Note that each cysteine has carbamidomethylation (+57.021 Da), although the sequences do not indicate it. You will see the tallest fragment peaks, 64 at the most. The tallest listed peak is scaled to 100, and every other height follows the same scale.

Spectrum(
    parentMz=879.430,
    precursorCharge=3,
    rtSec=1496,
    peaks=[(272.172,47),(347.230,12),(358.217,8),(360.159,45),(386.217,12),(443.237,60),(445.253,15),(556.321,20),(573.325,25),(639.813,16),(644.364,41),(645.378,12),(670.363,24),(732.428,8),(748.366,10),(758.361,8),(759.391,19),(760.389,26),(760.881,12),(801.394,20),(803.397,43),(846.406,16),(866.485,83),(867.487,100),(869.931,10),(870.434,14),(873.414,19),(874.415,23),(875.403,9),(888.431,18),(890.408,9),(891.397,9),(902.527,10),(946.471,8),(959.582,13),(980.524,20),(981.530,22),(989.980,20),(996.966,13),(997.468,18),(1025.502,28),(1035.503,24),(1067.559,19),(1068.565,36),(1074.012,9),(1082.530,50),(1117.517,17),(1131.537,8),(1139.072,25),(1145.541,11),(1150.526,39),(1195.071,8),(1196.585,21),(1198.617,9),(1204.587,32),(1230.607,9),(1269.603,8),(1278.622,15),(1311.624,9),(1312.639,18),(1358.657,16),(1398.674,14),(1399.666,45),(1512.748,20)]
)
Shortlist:
1. VEMLNASKEDLQKDFEDAPEVTK (99%)
Modified residues: none
Bonds covered: 18 of 22
From protein: Type VI secretion protein (MXAN_4808, Q1D304)
Organism: Myxococcus xanthus
Precursor neutral mass: 2635.268 Da
Order not shown by the fragments: K8-D10, P19-E20, T22-K23
Matched peaks: {"y19++": 1082.530, "b3": 360.159, "y21+++": 803.397, "y6": 644.364, "y10": 1150.526, "y21++": 1204.587, "y18++": 1025.502, "y13++": 760.389, "y20++": 1139.072, "y5": 573.325, "y9": 1035.503, "y17++": 989.980, "b14++": 801.394, "y7": 759.391, "y8": 888.431, "b17++ isotope": 997.468, "b10": 1117.517, "b12": 1358.657, "y22+++": 846.406, "y11++": 639.813, "y11": 1278.622, "y8-H2O": 870.434, "b17++": 996.966, "y3": 347.230, "b20++": 1145.541, "y19-NH3++": 1074.012, "b11": 1230.607, "y16++": 946.471, "b21++": 1195.071}
Probably co-isolated: LMLSDESNPVNIGNPR/2 at m/z 878.44, with y2 272.172, b3 358.217, y3 386.217, y4 443.237, y5 556.321, y6 670.363, y8 866.485, y9 980.524, y10 1067.559, y12 1311.624

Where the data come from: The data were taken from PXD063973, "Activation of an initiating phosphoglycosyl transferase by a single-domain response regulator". The sample is from Myxococcus xanthus DK 1622. The peptides come from proteins digested with trypsin. Instrument = Orbitrap Exploris 480; fragmentation = HCD.